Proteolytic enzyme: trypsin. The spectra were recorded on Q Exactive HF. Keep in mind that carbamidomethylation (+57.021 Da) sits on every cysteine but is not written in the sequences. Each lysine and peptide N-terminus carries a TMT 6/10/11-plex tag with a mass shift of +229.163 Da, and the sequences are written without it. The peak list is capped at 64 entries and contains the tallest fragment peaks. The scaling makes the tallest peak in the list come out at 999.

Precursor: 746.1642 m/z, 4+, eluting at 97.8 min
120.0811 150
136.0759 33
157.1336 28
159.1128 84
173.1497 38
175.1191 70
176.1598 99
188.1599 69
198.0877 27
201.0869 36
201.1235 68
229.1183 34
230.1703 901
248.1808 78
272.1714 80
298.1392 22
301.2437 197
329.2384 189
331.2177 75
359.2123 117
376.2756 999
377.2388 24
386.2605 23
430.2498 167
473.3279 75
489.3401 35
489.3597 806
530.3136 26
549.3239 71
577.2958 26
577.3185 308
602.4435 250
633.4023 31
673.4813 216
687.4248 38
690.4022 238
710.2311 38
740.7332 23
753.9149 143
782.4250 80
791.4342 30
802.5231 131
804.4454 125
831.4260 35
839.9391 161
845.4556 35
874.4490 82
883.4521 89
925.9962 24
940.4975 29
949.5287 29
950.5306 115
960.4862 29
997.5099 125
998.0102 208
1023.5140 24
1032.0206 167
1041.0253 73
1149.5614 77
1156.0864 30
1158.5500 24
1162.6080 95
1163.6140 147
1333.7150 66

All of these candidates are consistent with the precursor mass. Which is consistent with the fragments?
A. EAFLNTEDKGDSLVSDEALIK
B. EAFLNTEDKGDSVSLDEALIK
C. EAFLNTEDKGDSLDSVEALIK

Best fit: C
b and y ions that find a matching peak: 15 for A, 15 for B and 17 for C.

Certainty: 99%
Fragment ions: 120.0811 imm(F), 201.0869 int. EA, 201.1235 int. SL, 229.1183 int. LD, 230.1703 cleaved tag, 331.2177 a1, 359.2123 b1, 376.2756 y1, 430.2498 b2, 489.3597 y2, 530.3136 int. DKG, 549.3239 a3, 577.3185 b3, 602.4435 y3, 673.4813 y4, 690.4022 b4, 753.9149 b9++, 782.4250 b10++, 802.5231 y5, 804.4454 b5, 831.4260 b11-NH3++, 839.9391 b11++, 874.4490 b12-H2O++, 883.4521 b12++, 997.5099 b14++, 998.0102 b14++ iso1, 1032.0206 b15-H2O++, 1041.0253 b15++, 1149.5614 b8